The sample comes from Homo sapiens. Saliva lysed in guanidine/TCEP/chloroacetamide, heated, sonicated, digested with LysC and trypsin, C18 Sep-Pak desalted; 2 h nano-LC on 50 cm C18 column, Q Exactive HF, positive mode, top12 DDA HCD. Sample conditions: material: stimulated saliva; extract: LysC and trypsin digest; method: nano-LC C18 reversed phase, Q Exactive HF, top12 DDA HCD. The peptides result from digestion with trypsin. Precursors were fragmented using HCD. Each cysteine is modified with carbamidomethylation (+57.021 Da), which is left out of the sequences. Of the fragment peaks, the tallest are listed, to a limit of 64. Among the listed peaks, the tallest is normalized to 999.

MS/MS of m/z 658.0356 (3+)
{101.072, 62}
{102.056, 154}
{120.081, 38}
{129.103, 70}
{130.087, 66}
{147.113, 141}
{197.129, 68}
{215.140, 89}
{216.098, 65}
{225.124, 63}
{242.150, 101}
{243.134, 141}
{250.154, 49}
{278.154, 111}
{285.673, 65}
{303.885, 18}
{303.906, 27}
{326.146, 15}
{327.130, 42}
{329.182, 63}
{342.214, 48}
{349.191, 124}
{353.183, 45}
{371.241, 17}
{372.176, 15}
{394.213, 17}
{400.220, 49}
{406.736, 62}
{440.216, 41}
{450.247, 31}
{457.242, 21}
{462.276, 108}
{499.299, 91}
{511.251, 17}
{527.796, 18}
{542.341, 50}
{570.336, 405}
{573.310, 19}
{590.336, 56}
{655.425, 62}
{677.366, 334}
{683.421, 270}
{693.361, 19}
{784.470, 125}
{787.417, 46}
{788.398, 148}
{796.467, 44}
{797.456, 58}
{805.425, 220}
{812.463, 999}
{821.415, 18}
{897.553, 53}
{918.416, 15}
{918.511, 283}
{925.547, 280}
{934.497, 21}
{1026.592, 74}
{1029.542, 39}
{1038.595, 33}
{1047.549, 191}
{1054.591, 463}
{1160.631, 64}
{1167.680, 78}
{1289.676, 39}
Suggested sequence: RTLQALEIELQSQLAMK
Conf.: 0.99
Modified residues: none | Theoretical neutral mass: 1971.0823 Da | Cleavages seen: 14 of 16 | Protein match: Keratin, type I cytoskeletal 24 (KRT24, Q2M2I5)
Peak identities:
b7: 812.463
b9: 1054.591
b5: 570.336
y6: 677.366
y8: 918.511
b8: 925.547
b6: 683.421
y7: 805.425
y9: 1047.549
E immonium: 102.056
y7-NH3: 788.398
y1: 147.113
internal LE: 243.134
a7: 784.470
y3: 349.191
y2: 278.154
y4: 462.276
internal LQ: 242.150
b4: 499.299
internal TL: 215.140
b10: 1167.680
a9: 1026.592
y1-H2O: 129.103
internal TL-H2O: 197.129
y1-NH3: 130.087
internal QS: 216.098
b5++: 285.673
y10: 1160.631
internal LQS: 329.182
internal LE-H2O: 225.124
b7++: 406.736
Q immonium: 101.072
a6: 655.425
y5: 590.336
a8: 897.553
a5: 542.341
internal SQLA: 400.220
b4++: 250.154
b6++: 342.214
y7-H2O: 787.417
y9-H2O: 1029.542
y11: 1289.676
internal LQSQ: 457.242
y5-NH3: 573.310
b9++: 527.796
y7-H2O++: 394.213
b3: 371.241
internal EIE: 372.176